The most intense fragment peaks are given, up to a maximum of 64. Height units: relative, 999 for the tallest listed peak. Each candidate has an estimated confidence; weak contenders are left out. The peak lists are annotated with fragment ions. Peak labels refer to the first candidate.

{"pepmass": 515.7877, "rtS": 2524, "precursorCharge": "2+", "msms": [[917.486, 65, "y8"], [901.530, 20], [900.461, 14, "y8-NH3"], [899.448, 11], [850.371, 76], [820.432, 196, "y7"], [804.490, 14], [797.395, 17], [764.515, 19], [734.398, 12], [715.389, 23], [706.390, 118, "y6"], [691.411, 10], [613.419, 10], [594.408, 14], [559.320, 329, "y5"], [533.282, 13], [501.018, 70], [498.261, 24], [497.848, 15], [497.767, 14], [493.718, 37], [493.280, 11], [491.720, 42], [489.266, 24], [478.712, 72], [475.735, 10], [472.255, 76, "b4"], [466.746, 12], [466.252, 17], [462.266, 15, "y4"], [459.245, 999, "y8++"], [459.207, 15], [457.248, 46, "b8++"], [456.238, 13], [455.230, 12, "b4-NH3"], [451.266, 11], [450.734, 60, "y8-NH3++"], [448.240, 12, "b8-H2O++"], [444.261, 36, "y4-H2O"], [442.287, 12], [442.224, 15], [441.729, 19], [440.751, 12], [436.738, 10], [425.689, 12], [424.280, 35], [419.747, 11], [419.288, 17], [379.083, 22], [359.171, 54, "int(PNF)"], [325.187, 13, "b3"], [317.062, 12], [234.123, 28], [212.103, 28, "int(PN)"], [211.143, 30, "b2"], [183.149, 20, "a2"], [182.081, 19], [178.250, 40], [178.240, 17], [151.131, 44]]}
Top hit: IPNFPRSTV
Confidence in the match: 99%
Alternatives: none found
Chemical formula: C47H75N13O13; Calculated mass: 1029.5607 Da; Mass error: +0.1 ppm; Intensity explained: 69%; Backbone bonds with an ion: 6 of 8; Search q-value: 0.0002; Source protein: Purine nucleoside phosphorylase (PNP, P00491); Location: 53-61; Taxon: Homo sapiens; Stretches of unproven order: R6-T8

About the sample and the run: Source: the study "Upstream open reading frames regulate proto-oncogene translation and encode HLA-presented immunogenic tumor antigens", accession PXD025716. The sample is from Homo sapiens. Sample conditions: material: CD34-enriched hematopoietic progenitor cells from mobilized blood; clinical group: benign (no hematological malignancy); extract: HLA class I peptides (W6/32 immunoaffinity); method: nano-LC-MS/MS, Orbitrap Fusion Lumos, CID, positive. Sample preparation did not include digestion with a protease. Fragmentation method: CID.